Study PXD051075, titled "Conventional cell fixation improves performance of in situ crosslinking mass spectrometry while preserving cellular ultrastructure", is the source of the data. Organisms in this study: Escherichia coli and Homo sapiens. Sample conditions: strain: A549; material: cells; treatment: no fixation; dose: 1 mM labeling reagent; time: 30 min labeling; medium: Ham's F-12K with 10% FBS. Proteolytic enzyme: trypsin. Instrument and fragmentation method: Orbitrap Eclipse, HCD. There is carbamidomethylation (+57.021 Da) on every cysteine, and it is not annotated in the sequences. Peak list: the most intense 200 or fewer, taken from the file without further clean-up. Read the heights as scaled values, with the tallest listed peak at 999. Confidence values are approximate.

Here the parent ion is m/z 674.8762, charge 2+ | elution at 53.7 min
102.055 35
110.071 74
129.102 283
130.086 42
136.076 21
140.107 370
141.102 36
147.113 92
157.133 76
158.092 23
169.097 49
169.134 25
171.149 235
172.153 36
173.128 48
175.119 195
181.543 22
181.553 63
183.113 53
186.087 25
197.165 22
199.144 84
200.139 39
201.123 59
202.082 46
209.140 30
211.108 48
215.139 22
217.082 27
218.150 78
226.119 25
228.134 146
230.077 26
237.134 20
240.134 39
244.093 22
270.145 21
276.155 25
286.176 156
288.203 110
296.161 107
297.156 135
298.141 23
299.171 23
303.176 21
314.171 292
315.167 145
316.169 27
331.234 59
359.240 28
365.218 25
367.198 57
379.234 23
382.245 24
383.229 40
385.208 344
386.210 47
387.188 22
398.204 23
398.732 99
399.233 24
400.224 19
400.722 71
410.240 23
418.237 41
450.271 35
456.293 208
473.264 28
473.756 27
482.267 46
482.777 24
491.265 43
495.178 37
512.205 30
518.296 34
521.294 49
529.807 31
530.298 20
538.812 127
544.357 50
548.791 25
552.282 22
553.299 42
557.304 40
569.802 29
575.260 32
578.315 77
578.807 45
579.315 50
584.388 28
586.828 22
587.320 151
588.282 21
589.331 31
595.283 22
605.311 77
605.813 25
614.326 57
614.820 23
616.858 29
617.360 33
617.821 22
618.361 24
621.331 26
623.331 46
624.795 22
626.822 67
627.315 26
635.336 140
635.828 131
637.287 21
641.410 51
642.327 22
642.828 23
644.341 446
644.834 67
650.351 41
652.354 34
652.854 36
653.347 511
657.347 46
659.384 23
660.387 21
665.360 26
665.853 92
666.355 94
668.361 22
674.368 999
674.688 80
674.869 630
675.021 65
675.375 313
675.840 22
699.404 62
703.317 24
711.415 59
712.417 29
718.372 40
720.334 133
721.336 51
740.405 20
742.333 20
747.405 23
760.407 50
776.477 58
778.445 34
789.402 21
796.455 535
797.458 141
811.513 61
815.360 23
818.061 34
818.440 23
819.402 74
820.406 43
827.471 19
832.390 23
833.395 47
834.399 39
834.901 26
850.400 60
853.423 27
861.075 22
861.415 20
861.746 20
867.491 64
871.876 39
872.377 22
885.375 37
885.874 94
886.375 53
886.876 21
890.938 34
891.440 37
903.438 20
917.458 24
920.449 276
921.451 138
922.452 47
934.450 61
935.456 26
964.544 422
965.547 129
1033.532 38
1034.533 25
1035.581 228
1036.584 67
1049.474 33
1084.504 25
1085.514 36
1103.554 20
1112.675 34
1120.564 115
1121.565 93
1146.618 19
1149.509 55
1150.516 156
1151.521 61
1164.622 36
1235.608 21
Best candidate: K[+56.0262]EAPAPPK[+56.0262]AEAK, probability 90%
Modifications: propionylation on K1 and propionylation on K8
Calculated mass: 1347.7398 Da
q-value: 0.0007
Taxon: Homo sapiens
Precursor neutral mass: 1347.738 Da
Peak assignments: 102.055: imm E, 129.102: y(1)-18, 130.086: y(1)-17, 147.113: y(1), 157.133: a(1), 200.139: y(2)-18, 201.123: y(2)-17, 218.150: y(2), 240.134: internal APA, 286.176: a(2), 296.161: b(2)-18, 298.141: internal EAP, 314.171: b(2), 367.198: b(3)-18, 379.234: internal PPK[+56.0262], 385.208: b(3), 386.210: b(3) iso1, 398.732: y(7)^2, 399.233: y(7)^2 iso1, 450.271: internal APPK[+56.0262], 482.777: y(9)^2, 518.296: y(10)^2, 553.299: b(5), 557.304: b(10)-18^2, 579.315: internal PPK[+56.0262]AE, 618.361: internal PAPPK[+56.0262]A, 650.351: b(6), 699.404: y(6), 747.405: b(7), 778.445: y(7)-18, 796.455: y(7), 797.458: y(7) iso1, 867.491: y(8), 964.544: y(9), 965.547: y(9) iso1, 1035.581: y(10), 1036.584: y(10) iso1, 1146.618: y(11)-18, 1164.622: y(11)